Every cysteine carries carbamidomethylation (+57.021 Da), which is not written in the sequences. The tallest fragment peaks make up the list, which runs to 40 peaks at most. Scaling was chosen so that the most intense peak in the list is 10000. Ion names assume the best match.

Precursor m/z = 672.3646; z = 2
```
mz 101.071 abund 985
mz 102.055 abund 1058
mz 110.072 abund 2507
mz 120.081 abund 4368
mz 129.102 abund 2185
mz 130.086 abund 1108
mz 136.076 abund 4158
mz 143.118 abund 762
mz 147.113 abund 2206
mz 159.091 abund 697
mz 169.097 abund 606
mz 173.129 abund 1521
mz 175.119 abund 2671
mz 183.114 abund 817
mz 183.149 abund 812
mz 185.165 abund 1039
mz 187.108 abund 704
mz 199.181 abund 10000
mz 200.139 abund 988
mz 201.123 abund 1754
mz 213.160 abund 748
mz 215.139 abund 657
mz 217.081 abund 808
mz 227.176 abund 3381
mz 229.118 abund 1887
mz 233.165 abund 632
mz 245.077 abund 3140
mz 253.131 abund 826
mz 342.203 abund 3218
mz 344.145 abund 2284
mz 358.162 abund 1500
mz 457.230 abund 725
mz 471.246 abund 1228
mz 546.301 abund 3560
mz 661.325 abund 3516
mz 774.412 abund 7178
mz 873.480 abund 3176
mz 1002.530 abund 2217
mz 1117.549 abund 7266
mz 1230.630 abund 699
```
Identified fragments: 175.119 is y1 +R; 546.301 is y5; 661.325 is y6 +D; 774.412 is y7 +L; 873.480 is y8 +V; 1002.530 is y9 +E; 1117.549 is y10 +D; 1230.630 is y11 +L; 227.176 is b2 +LL; 342.203 is b3 +D; 471.246 is b4 +E; 199.181 is a2; 185.165 is int(VL-28); 201.123 is int(LD-28); 213.160 is int(VL); 217.081 is int(DE-28); 229.118 is int(LD); 245.077 is int(DE); 344.145 is int(DEV); 358.162 is int(LDE); 457.230 is int(LDEV); 102.055 is imm E
Sequence: LLDEVLDNTGVR, firm, 99%
Modifications: none; Bonds covered: 8 of 11; From protein: Spastin homolog (spas-1, Q8MNV0); Residues: 226-237; Species: Caenorhabditis elegans; Observed mass: 1342.715 Da; Residues whose order the peaks leave open: N8-V11

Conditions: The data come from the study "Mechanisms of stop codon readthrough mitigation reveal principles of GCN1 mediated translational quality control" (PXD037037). The study covers Caenorhabditis elegans and Homo sapiens. The protease used was trypsin. The mass spectrometer used was Q Exactive HF, with HCD as the fragmentation method.